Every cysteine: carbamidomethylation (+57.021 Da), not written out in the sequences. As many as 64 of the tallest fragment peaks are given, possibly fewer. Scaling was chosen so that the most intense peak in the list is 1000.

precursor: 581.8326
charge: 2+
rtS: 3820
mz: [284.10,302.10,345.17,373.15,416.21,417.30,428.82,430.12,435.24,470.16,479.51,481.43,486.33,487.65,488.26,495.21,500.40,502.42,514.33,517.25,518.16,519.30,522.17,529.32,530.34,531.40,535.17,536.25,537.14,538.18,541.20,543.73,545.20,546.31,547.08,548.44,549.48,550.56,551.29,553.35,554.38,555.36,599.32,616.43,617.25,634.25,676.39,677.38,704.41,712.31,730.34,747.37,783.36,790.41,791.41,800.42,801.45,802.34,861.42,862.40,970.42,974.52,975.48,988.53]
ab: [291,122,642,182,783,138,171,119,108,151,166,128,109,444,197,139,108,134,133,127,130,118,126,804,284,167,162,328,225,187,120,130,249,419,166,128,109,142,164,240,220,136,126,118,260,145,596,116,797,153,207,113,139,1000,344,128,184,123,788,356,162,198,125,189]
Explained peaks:
| m/z | ion |
|---|---|
| 345.17 | y3 |
| 416.21 | y4 |
| 529.32 | y5 |
| 676.39 | y6 |
| 790.41 | y7 |
| 861.42 | y8 |
| 974.52 | y9 |
| 487.65 | y9^2+ |
| 302.10 | b3 |
| 373.15 | b4 |
| 634.25 | b6 |
| 747.37 | b7 |
| 988.53 | b10 |
| 284.10 | b3-18 |
| 470.16 | b5-17 |
| 617.25 | b6-17 |
| 730.34 | b7-17 |
| 800.42 | b8-18 |
| 417.30 | y4 isotope |
| 530.34 | y5 isotope |
| 677.38 | y6 isotope |
| 791.41 | y7 isotope |
| 862.40 | y8 isotope |
| 975.48 | y9 isotope |
Peptide: STIANFLAGLR
How sure: confident
Calculated monoisotopic mass: 1161.6506 Da
Share of listed intensity explained: 54%
Bond coverage: 8 of 10
Organism: Trypanosoma cruzi
Order not fixed by the main ion series: S1-T2, G9-L10

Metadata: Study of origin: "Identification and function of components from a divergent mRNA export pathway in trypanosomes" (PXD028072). The sample was obtained from Trypanosoma cruzi Dm28c. Conditions of this sample: strain: Dm28c; genotype: wild type. The protease used was trypsin. What were the spectra measured on? LTQ Orbitrap XL ETD. Low-resolution MS/MS; allow 0.5 m/z on fragment masses.